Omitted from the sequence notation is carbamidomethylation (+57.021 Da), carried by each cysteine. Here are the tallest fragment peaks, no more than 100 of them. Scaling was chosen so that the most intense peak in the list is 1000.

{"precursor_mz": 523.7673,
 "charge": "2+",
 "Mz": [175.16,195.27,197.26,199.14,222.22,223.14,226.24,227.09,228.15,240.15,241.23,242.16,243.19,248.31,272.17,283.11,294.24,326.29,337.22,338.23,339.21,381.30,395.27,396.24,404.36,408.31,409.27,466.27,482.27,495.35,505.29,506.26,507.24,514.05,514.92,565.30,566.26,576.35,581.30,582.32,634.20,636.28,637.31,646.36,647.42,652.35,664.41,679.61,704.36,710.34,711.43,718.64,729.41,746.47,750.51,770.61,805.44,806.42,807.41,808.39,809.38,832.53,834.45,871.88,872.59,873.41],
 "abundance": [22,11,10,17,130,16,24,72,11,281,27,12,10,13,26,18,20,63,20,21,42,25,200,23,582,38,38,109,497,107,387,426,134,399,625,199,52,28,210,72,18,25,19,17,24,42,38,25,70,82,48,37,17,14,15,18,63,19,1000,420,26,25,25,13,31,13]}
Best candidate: [Gln->pyro-Glu]-QKPEVSGYR (confidence 0.99)
Molecular formula: C46H71N13O15 | Monoisotopic mass: 1045.5193 Da | Precursor error: +0.8 ppm | Intensity explained: 65%
Identified fragments:
  175.16 y1
  222.22 b2-H2O
  240.15 b2
  337.22 b3
  338.23 y2
  395.27 y3
  396.24 y3 M+1
  404.36 y7^2
  466.27 b4
  482.27 y4
  514.92 precursor-H2O^2
  565.30 b5
  566.26 b5 M+1
  581.30 y5
  582.32 y5 M+1
  652.35 b6
  710.34 y6
  711.43 y6 M+1
  807.41 y7
  808.39 y7 M+1

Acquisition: Organism: Arabidopsis thaliana. The digestion used trypsin. Instrument of acquisition: LTQ Orbitrap Velos. Fragment masses are of low resolution, good to about 0.5 m/z.